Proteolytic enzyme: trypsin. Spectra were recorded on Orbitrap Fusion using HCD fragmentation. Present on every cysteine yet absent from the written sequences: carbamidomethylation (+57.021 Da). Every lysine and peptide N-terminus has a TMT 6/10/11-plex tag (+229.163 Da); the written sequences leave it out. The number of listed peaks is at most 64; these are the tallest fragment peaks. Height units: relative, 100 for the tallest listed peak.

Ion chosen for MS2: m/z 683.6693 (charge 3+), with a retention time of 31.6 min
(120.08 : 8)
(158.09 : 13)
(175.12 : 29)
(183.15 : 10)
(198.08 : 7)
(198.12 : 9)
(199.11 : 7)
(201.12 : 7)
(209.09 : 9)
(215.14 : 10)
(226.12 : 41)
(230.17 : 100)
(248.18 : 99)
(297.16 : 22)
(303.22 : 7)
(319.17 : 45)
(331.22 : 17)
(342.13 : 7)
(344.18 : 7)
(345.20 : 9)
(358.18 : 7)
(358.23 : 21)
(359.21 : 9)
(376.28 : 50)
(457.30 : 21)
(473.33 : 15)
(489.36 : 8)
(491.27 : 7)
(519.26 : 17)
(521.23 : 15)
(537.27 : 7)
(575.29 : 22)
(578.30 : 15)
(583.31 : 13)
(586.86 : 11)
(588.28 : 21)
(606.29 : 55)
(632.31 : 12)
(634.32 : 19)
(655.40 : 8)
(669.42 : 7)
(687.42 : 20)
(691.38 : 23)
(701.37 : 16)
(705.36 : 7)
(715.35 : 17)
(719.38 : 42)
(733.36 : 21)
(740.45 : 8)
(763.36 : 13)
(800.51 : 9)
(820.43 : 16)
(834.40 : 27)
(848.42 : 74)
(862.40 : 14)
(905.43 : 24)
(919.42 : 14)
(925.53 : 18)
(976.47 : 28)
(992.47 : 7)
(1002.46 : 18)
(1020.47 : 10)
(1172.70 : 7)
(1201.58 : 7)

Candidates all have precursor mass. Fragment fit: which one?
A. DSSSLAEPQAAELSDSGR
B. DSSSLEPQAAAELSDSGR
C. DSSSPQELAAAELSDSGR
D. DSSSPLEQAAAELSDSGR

B
Count the b and y ions that match: 11 for A, 14 for B, 11 for C and 11 for D.

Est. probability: 0.99
Annotation: 175.12 is y1; 319.17 is y3; 521.23 is y5; 634.32 is y6; 763.36 is y7; 834.40 is y8; 905.43 is y9; 976.47 is y10; 1201.58 is y12; 345.20 is b1; 519.26 is b3; 606.29 is b4; 719.38 is b5; 848.42 is b6; 158.09 is y1-17; 209.09 is y4-17^2+; 588.28 is b4-18; 701.37 is b5-18; 491.27 is a3; 578.30 is a4; 691.38 is a5; 820.43 is a6; 297.16 is int(PQA); 230.17 is cleaved tag